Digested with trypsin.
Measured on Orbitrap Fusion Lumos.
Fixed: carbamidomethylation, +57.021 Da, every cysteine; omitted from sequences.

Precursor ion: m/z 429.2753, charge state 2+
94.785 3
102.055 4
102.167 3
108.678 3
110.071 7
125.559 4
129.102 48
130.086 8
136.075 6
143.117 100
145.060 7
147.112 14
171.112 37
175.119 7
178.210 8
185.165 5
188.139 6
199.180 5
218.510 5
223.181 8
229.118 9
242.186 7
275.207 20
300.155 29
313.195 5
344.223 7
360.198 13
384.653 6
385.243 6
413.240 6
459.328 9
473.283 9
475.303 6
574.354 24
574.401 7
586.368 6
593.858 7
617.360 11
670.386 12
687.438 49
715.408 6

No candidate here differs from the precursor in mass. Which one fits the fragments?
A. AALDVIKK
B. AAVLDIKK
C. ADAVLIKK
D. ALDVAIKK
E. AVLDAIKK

Option: E; peptide: AVLDAIKK.

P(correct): 0.98
Identified fragments:
ion	m/z
a2	143.117
y6	687.438
y1-H2O	129.102
b2	171.112
internal LDA	300.155
y5	574.354
y2	275.207
y1	147.112
internal LD	229.118
y4	459.328
y1-NH3	130.086
y6(2+)	344.223
internal IK	242.186
y7-NH3(2+)	385.243
internal LDAI	413.240
Likely co-fragmented peptide: SGELLGQR, 2+, precursor 430.23. Ions: b2 145.060, y1 175.119, y3 360.198, y4 473.283, y5 586.368, y6 715.408